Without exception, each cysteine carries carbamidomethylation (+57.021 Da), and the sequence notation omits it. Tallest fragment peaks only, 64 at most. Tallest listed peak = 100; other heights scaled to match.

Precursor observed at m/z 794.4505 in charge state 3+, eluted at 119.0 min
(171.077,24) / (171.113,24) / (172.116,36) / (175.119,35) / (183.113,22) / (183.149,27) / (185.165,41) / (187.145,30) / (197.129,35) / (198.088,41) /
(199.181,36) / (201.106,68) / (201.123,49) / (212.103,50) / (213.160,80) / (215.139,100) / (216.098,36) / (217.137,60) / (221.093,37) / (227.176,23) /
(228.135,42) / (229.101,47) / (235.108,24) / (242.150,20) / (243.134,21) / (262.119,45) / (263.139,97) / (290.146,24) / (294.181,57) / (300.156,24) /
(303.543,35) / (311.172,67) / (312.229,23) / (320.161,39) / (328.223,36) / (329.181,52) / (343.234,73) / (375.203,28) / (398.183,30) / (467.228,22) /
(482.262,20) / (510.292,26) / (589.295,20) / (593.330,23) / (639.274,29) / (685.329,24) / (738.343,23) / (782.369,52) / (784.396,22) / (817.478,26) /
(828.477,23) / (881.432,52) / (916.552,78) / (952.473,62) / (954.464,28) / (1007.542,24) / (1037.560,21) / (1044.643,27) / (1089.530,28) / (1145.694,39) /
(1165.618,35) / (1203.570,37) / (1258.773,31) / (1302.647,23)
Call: QSIIGINPNWLTKPILGEIFK
Probability correct: 90%
Modified residues: none; Calculated monoisotopic mass: 2380.3519 Da; Mass error: -9.3 ppm; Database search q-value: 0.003; Measured neutral mass: 2380.330 Da; Residues whose order the peaks leave open: Q1-S2, I4-N7, P8-W10, P14-L16, G17-I19, F20-K21
Peak labels:
(171.077,24) ? / (171.113,24) ? / (172.116,36) ? / (175.119,35) ? / (183.113,22) ? / (183.149,27) ? / (185.165,41) ? / (187.145,30) ? / (197.129,35) ? / (198.088,41) b2-H2O /
(199.181,36) ? / (201.106,68) ? / (201.123,49) ? / (212.103,50) ? / (213.160,80) ? / (215.139,100) ? / (216.098,36) b2 / (217.137,60) ? / (221.093,37) ? / (227.176,23) ? /
(228.135,42) ? / (229.101,47) ? / (235.108,24) ? / (242.150,20) ? / (243.134,21) ? / (262.119,45) ? / (263.139,97) ? / (290.146,24) ? / (294.181,57) y2 / (300.156,24) internal-LGE /
(303.543,35) ? / (311.172,67) b3-H2O / (312.229,23) ? / (320.161,39) ? / (328.223,36) ? / (329.181,52) b3 / (343.234,73) internal-LTK / (375.203,28) ? / (398.183,30) internal-PNW / (467.228,22) ? /
(482.262,20) b5-NH3 / (510.292,26) internal-PILGE / (589.295,20) ? / (593.330,23) y5 / (639.274,29) ? / (685.329,24) ? / (738.343,23) ? / (782.369,52) ? / (784.396,22) ? / (817.478,26) ? /
(828.477,23) y14^2+ / (881.432,52) ? / (916.552,78) y8 / (952.473,62) ? / (954.464,28) ? / (1007.542,24) ? / (1037.560,21) ? / (1044.643,27) y9 / (1089.530,28) ? / (1145.694,39) y10 /
(1165.618,35) ? / (1203.570,37) ? / (1258.773,31) y11 / (1302.647,23) ?

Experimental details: This one is from Staphylococcus aureus. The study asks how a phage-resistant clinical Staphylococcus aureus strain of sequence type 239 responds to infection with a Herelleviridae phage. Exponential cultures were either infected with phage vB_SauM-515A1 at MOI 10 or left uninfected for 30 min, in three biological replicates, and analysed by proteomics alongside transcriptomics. Sample conditions: strain: SA191REV (sequence type 239); material: cells; medium: LB. Digestion was done with trypsin. Instrument of acquisition: Q Exactive HF.